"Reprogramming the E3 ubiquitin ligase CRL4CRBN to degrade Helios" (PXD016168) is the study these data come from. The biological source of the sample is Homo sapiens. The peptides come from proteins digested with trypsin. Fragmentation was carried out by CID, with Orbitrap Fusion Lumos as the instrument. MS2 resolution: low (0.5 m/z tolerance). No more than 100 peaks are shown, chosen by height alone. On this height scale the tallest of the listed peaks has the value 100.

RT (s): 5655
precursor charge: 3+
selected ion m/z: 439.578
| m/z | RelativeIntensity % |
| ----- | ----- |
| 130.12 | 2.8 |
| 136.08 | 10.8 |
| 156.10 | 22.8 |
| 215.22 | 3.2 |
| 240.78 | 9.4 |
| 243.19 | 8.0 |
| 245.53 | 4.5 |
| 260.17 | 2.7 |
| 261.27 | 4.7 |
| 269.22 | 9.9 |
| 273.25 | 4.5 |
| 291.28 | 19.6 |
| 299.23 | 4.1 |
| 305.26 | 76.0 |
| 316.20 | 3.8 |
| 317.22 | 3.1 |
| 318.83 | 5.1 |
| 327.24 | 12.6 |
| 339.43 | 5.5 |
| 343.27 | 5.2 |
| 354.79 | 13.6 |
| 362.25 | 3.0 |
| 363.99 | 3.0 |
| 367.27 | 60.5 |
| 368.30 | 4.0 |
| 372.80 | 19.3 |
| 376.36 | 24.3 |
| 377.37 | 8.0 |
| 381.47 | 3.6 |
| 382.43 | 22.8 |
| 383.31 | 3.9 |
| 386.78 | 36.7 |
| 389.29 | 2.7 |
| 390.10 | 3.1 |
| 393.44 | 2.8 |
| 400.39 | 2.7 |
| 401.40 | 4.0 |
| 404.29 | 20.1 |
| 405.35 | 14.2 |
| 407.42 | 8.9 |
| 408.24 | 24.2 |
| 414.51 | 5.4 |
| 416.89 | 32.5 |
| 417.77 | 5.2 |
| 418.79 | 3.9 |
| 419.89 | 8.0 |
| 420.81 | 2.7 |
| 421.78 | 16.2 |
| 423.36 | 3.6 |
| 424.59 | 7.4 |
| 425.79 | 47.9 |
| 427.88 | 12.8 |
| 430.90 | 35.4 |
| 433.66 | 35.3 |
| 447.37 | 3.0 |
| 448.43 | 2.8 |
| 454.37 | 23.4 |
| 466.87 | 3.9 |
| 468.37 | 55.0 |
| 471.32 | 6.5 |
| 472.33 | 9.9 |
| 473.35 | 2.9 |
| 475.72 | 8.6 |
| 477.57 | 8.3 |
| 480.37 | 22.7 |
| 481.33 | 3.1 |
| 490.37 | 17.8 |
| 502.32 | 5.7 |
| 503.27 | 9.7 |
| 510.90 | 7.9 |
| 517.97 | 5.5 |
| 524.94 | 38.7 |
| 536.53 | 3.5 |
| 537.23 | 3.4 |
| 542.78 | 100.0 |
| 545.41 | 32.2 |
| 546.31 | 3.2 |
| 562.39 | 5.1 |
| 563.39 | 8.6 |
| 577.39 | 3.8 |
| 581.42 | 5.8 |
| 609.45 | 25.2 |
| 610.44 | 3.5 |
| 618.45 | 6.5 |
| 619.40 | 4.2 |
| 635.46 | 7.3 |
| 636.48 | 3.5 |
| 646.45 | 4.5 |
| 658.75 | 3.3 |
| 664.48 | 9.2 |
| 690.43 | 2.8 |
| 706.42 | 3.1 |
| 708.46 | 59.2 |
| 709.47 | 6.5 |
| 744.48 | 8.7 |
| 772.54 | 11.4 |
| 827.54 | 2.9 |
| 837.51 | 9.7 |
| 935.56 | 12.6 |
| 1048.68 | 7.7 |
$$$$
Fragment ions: 136.08 = immonium Y, 156.10 = y1, 240.78 = b2²⁺, 269.22 = y2, 273.25 = y4²⁺, 305.26 = b3²⁺, 354.79 = y5²⁺, 367.27 = b1, 368.30 = b1+i, 382.43 = y3, 383.31 = y3+i, 386.78 = b4²⁺, 433.66 = prec-H2O³⁺, 468.37 = b5²⁺, 475.72 = y7²⁺, 480.37 = b2, 481.33 = b2+i, 524.94 = b6²⁺, 545.41 = y4, 546.31 = y4+i, 609.45 = b3, 610.44 = b3+i, 708.46 = y5, 709.47 = y5+i, 772.54 = b4, 837.51 = y6, 935.56 = b5, 1048.68 = b6
Proposed sequence: (+229.16)-HLEYYLLH
Match confidence: confident, 99%
Modified residues: a TMT 6/10/11-plex tag on the N-terminus | Formula: C61[13C]4H94N13[15N]O15 | Calculated monoisotopic mass: 1315.7128 Da | Intensity explained: 46% | Cleavages seen: 7 of 7 | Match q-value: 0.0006 | From protein: Nuclear pore complex protein Nup205 (NUP205, Q92621) | Species: Homo sapiens | Order not shown by the fragments: none